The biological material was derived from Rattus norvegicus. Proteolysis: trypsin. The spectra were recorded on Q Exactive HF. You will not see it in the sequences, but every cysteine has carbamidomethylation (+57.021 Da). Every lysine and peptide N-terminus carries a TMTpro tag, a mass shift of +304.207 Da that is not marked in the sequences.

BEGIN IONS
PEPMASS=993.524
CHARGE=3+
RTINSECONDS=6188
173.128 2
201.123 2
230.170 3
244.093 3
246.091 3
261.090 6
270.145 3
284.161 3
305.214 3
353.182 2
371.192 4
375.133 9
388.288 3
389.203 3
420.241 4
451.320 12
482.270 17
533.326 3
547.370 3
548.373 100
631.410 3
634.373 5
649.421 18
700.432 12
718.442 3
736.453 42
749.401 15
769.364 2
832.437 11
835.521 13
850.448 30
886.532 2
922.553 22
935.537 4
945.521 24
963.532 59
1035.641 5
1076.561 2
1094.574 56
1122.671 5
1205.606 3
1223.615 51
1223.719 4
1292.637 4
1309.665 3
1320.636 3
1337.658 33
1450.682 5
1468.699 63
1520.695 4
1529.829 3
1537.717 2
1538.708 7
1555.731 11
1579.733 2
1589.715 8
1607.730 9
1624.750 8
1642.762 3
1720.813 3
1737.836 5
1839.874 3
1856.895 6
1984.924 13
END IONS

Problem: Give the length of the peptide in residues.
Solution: 22 amino acid residues.

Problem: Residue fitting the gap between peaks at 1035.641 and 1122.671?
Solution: Between the peaks lies a gap of 87.030, matching serine (S), for which the residue mass is 87.032.

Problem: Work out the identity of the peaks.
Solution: 173.13 [int SL-28]; 201.12 [int SL]; 244.09 [int EN]; 246.09 [int NM]; 261.09 [int ME]; 305.21 [whole tag]; 375.13 [int MEN]; 389.20 [int SSLT]; 420.24 [b1]; 451.32 [y1]; 533.33 [b2]; 548.37 [y2]; 631.41 [y3-18]; 634.37 [b3]; 649.42 [y3]; 718.44 [y4-18]; 736.45 [y4]; 749.40 [b4]; 832.44 [b5-18]; 835.52 [y5]; 850.45 [b5]; 922.55 [y6]; 935.54 [a6]; 945.52 [b6-18]; 963.53 [b6]; 1035.64 [y7]; 1076.56 [b7-18]; 1094.57 [b7]; 1122.67 [y8]; 1205.61 [b8-18]; 1223.62 [b8]; 1223.72 [y9]; 1309.67 [a9]; 1320.64 [b9-17]; 1337.66 [b9]; 1450.68 [b10-18]; 1468.70 [b10]; 1537.72 [b11-18]; 1538.71 [b11-17]; 1555.73 [b11]; 1624.75 [b12-18]; 1642.76 [b12]; 1737.84 [b13-18]; 1839.87 [b14-17]; 1856.90 [b14]

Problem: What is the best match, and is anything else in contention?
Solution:
1. DLTDTLMENMSSLTSLSVSTPK (99%)

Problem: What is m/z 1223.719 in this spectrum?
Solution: The peak at m/z 1223.719 is y9: the last 9 residues (TSLSVSTPK), charge 1+.

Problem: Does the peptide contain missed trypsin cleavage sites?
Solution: There are none.

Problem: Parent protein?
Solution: SCY1-like protein 2 (Scyl2, A0A0G2JVC2), residues 722 to 743.

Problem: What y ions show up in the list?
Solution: y1, y2, y3, y4, y5, y6, y7, y8 and y9.